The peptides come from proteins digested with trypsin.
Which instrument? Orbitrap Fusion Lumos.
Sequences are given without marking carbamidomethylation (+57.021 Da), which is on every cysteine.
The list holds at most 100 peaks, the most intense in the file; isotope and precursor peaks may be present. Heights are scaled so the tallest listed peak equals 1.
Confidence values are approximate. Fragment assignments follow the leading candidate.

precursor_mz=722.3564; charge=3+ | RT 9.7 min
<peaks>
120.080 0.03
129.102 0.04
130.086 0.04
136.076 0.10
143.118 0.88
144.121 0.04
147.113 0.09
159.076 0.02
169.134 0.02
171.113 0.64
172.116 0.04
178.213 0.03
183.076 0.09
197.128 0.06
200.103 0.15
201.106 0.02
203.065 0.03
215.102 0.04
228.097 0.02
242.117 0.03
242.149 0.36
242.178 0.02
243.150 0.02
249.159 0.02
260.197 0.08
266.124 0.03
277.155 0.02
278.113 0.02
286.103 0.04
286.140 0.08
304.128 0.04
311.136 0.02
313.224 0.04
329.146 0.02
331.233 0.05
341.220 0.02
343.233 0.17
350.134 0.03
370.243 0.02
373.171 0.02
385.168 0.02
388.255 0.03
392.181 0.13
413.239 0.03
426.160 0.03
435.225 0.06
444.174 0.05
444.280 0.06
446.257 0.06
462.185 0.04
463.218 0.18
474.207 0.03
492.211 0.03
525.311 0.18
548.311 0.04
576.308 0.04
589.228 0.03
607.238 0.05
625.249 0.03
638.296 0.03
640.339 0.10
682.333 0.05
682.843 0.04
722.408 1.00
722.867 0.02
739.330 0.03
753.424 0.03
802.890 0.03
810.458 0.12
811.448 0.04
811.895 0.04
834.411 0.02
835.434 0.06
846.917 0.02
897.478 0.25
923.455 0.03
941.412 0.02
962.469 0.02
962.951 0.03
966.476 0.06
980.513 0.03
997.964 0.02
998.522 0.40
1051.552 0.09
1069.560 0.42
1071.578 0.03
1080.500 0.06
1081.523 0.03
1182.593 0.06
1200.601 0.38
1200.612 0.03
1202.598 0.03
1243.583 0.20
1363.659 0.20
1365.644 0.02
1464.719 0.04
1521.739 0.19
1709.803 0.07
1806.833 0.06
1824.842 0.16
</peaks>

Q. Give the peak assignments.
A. y1-H2O+ at 129.10; y1-NH3+ at 130.09; imm Y at 136.08; a2+ at 143.12; a2+ M+1 at 144.12; y1+ at 147.11; internal TG at 159.08; b2+ at 171.11; b2+ M+1 at 172.12; internal DS at 203.07; internal VD at 215.10; b3+ at 242.15; b3+ M+1 at 243.15; y2+ at 260.20; internal HQ at 266.12; internal AVD at 286.14; a4+ at 313.22; b4+ at 341.22; y3-H2O+ at 370.24; internal AVDS at 373.17; y3+ at 388.26; y4+ at 525.31; y5+ at 640.34; y12++ at 682.33; y6+ at 753.42; y15-H2O++ at 802.89; y7+ at 810.46; y15++ at 811.90; y8+ at 897.48; y18++ at 962.47; y9-H2O+ at 980.51; y19++ at 997.96; y9+ at 998.52; y10-H2O+ at 1051.55; y10+ at 1069.56; y11-H2O+ at 1182.59; y11+ at 1200.60; y12+ at 1363.66; y13+ at 1464.72; y14+ at 1521.74; y16+ at 1709.80; y17-H2O+ at 1806.83; y17+ at 1824.84

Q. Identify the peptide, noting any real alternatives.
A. AVAVDSTGTYMATSGLDHQLK
Confidence: almost certain

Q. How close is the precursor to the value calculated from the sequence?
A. Calculated m/z: 722.3563; error: +0.2 ppm.

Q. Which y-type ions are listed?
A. y1, y2, y3, y4, y5, y6, y7, y8, y9, y10, y11, y12, y13, y14, y15, y16, y17, y18 and y19.

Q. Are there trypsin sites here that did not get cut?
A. It has none.

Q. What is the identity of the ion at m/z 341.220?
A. You are looking at b4+ at m/z 341.220, which corresponds to the first 4 residues (AVAV), charge 1+.